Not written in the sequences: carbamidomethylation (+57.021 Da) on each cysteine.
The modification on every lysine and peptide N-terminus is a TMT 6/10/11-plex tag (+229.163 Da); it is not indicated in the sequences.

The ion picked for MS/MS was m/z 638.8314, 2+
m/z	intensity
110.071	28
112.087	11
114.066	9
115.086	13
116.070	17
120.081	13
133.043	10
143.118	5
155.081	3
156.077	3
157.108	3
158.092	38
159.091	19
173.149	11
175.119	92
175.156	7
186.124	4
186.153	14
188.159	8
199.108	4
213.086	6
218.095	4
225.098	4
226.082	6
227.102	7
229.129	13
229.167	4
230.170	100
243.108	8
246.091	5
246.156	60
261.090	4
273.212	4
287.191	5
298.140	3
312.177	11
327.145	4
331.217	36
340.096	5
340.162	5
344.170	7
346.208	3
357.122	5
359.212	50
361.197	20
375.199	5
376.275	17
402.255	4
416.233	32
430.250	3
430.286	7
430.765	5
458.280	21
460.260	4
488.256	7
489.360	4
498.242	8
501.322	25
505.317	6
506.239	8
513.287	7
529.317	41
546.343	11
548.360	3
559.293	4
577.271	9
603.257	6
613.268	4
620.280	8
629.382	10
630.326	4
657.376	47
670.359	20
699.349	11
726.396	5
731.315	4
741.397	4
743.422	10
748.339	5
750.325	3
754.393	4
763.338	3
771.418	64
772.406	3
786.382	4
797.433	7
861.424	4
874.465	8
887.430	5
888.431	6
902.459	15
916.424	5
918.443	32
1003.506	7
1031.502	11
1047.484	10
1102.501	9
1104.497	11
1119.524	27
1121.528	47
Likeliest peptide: EGLQNMEAR
Posterior probability: 99%
Alternatives: n/a
Chemical formula: C49[13C]4H90N15[15N]O18S
Monoisotopic mass: 1275.6444 Da
Matched intensity: 57%
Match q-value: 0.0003
Source protein: Stress-induced-phosphoprotein 1 (STIP1, P31948)
Protein positions: 110-118
Protein's organism: Homo sapiens
Observed mass: 1275.648 Da
Ions assigned:
112.09 → imm R-NH3
157.11 → y1-H2O
158.09 → y1-NH3
175.12 → y1
218.10 → NM-CO internal
229.13 → y2-NH3
230.17 → whole tag
243.11 → QN internal
246.09 → NM internal
246.16 → y2
261.09 → ME internal
331.22 → a1
359.21 → b1
375.20 → y3
416.23 → b2
501.32 → a3
506.24 → y4
529.32 → b3
603.26 → y5-NH3
620.28 → y5
629.38 → a4
657.38 → b4
731.32 → y6-NH3
743.42 → a5
748.34 → y6
754.39 → b5-NH3
771.42 → b5
861.42 → y7
874.47 → a6
902.46 → b6
918.44 → y8
1003.51 → a7
1031.50 → b7
Further peaks fit a co-eluting peptide: GPEADSEWR (2+), giving y2 361.20, b3 513.29, y4 577.27, b5 699.35, y6 763.34, b6 786.38

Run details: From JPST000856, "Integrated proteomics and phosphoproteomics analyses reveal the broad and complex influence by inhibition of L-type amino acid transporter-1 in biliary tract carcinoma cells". The specimen is from Homo sapiens. The protease used was trypsin. For these measurements the instrument was Q Exactive.